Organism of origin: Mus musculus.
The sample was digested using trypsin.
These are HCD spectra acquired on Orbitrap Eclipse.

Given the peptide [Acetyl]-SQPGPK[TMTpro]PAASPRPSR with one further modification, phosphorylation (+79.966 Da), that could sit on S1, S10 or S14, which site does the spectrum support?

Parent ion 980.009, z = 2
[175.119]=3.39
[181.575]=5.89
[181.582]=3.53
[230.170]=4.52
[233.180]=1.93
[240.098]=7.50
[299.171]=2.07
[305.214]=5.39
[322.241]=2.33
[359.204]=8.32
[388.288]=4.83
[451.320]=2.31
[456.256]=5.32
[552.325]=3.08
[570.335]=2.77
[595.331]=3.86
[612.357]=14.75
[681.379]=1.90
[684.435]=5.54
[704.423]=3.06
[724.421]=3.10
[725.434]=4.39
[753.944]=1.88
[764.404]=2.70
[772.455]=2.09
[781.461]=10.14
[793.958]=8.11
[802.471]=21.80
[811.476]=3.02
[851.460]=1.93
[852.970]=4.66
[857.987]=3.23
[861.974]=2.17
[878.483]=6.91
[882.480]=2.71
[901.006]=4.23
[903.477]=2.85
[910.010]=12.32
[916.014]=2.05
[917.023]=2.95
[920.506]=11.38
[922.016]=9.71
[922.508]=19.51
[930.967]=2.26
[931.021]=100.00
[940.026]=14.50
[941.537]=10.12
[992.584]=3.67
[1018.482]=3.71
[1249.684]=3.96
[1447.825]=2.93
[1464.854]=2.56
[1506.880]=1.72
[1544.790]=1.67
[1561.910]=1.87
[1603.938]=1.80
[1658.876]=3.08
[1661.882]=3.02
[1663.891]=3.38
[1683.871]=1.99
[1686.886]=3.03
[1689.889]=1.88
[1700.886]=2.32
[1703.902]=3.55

[Acetyl]-SQPGPK[TMTpro]PAAS[Phospho]PRPSR, modified at S10. Compatible with y3 at 359.204 and y5 at 612.357: S10. Not compatible: S14. What is seen for y13++ at 851.460, b6 at 941.537 and y9 at 1018.482 fits S10 and does not fit S1.

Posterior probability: 99%
Ion assignments: y1 (175.119); y3 (359.204); y5 (612.357); y9 (1018.482); y13++ (851.460); b6 (941.537); y5-NH3 (595.331); y6-H3PO4 (681.379); y9-H3PO4 (920.506); y11-H3PO4++ (725.434); y12-H3PO4 (1506.880); y12-H3PO4++ (753.944); y13-H3PO4 (1603.938); y13-H3PO4++ (802.471); b2-H2O (240.098); b10-H3PO4 (1249.684); precursor-H3PO4++ (931.021); internal PGPK[TMTpro] (684.435); cleaved tag (305.214)